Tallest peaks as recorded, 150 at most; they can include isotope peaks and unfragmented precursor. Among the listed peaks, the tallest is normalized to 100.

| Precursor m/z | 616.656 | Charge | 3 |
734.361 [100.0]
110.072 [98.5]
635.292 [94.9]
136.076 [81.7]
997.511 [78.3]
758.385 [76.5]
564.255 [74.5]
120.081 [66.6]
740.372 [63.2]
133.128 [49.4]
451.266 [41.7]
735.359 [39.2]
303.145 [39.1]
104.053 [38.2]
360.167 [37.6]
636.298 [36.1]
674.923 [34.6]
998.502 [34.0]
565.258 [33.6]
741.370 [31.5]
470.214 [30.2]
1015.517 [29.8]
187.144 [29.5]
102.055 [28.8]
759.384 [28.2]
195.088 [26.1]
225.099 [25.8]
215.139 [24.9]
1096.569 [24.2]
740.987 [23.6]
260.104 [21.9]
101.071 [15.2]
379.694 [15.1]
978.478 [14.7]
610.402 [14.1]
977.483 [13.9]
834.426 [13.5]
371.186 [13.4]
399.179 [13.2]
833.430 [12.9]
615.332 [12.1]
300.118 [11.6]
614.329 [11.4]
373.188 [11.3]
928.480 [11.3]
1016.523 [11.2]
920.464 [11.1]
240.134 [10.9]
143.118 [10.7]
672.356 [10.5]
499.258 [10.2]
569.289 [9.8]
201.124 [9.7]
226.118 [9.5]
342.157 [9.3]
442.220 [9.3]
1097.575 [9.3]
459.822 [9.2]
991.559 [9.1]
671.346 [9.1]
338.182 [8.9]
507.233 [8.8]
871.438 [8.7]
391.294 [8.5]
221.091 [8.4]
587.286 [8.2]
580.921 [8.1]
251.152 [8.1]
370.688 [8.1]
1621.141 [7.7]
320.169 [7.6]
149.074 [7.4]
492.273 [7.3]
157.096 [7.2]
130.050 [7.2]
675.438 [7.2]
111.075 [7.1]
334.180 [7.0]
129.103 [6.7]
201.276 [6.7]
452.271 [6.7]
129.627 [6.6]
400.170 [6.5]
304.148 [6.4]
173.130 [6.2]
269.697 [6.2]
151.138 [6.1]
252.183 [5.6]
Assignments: y2 +HF at 303.145, y3 +G at 360.167, y4 +F at 507.233, y5 +G at 564.255, y6 +A at 635.292, y7 +V at 734.361, y8 +V at 833.430, y9 +S at 920.464, y10 +G at 977.483, b2 +HS at 225.099, b3 +I at 338.182, b4 +L at 451.266, b5 +Y at 614.329, b6 +G at 671.346, b7 +S at 758.385, b7++ at 379.694, b9 +LG at 928.480, b10 +S at 1015.517, y3-H2O at 342.157, b3-H2O at 320.169, b7-H2O at 740.372, b7-H2O++ at 370.688, b10-H2O at 997.511, b10-H2O++ at 499.258, b11-H2O at 1096.569, int. SI-CO at 173.130, int. GH at 195.088, int. SI at 201.124, int. YG at 221.091, int. GFGH at 399.179, immonium H at 110.072, immonium F at 120.081, immonium Y at 136.076, immonium H iso1 at 111.075, y2 iso1 at 304.148, b4 iso1 at 452.271, y5 iso1 at 565.258, y6 iso1 at 636.298, y7 iso1 at 735.359, b7-H2O iso1 at 741.370, b7 iso1 at 759.384, y10 iso1 at 978.478, b10 iso1 at 1016.523, b11-H2O iso1 at 1097.575
Proposed peptides:
#1 HSILYGSLGSVVAGFGHF (99%)
Modified residues: none
Molecular formula: C87H126N22O23
Intensity explained: 69%
Backbone bonds with an ion: 15 of 17
Observed mass: 1846.946 Da
Order taken from the database: H1-S2, H17-F18

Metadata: The material is from Homo sapiens. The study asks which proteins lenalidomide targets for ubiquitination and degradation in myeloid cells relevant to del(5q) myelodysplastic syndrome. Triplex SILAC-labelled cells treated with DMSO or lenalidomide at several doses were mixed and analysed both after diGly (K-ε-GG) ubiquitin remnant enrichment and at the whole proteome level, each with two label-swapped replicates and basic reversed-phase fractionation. Recorded for this sample: extract: diGly (K-epsilon-GG) ubiquitin remnant enrichment; method: triplex SILAC (light/medium/heavy), basic reversed-phase fractionation, Q Exactive; silac mix: light DMSO, medium lenalidomide 1 uM, heavy lenalidomide 10 uM; fraction: 2. The fragments were produced by HCD.